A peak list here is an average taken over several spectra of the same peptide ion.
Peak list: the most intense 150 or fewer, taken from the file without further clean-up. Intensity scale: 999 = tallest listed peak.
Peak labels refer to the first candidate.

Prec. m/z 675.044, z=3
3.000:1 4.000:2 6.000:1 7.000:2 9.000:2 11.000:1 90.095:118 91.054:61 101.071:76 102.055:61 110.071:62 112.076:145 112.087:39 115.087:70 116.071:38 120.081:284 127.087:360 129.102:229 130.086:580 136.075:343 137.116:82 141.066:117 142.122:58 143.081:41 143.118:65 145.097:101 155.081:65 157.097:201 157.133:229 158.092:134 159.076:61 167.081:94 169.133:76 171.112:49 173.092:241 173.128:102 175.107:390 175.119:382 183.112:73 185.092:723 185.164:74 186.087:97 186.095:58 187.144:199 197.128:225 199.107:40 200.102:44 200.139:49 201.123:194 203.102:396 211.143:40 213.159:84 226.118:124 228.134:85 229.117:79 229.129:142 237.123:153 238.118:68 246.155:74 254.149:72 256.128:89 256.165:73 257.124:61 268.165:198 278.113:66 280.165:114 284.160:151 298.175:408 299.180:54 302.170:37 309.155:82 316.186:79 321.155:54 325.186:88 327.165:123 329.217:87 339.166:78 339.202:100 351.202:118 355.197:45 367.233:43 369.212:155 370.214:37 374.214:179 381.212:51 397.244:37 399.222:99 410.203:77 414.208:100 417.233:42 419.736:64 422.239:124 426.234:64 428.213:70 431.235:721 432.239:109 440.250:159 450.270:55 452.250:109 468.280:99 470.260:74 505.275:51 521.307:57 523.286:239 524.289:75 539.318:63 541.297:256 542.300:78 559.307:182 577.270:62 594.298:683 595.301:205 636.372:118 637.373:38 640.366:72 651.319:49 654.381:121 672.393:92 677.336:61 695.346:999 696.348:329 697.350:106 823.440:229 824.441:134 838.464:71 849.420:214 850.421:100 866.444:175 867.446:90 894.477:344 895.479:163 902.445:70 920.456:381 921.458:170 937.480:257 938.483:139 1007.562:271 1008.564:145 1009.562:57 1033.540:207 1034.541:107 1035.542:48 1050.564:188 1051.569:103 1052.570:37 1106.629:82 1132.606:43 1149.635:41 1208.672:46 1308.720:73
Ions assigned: R-NH3 immonium at 112.087, int AA-CO at 115.087, Y immonium at 136.075, int AA at 143.081, int TA-CO at 145.097, int TA-H2O at 155.081, y1-NH3 at 158.092, int TA at 173.092, a2 at 175.107, y1 at 175.119, b2-H2O at 185.092, int VL-CO at 185.164, int GGA at 186.087, b2-H2O M+1 at 186.095, int GAA at 200.102, int AK at 200.139, b2 at 203.102, int VL at 213.159, y2-NH3 at 229.129, y2 at 246.155, int AAI at 256.165, int GGAA at 257.124, int YGG at 278.113, b3-H2O at 298.175, y3-H2O at 299.180, b3 at 316.186, y4 at 374.214, b4-H2O at 399.222, y5-NH3 at 414.208, b4 at 417.233, y5 at 431.235, y5 M+1 at 432.239, b5-H2O at 470.260, b6-H2O at 541.297, b6-H2O M+1 at 542.300, b6 at 559.307, y6-NH3 at 577.270, y6 at 594.298, y6 M+1 at 595.301, b7-H2O at 654.381, b7 at 672.393, y7-H2O at 677.336, y7 at 695.346, y7 M+1 at 696.348, y7 M+2 at 697.350, y8 at 823.440, y8 M+1 at 824.441, y9 at 894.477, y9 M+1 at 895.479, y10 at 1007.562, y10 M+1 at 1008.564, y10 M+2 at 1009.562, y11 at 1106.629
Best candidate: TTLTAAITT(+43.01)VLAKTYGGAAR (99%)
Mods: carbamylation on T9 | Formula: C88H151N25O29 | Calculated mass: 2022.1110 Da | Order not fixed by the main ion series: T8-T9, G17-A18

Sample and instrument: This one is from Escherichia coli. Dissociation method: HCD.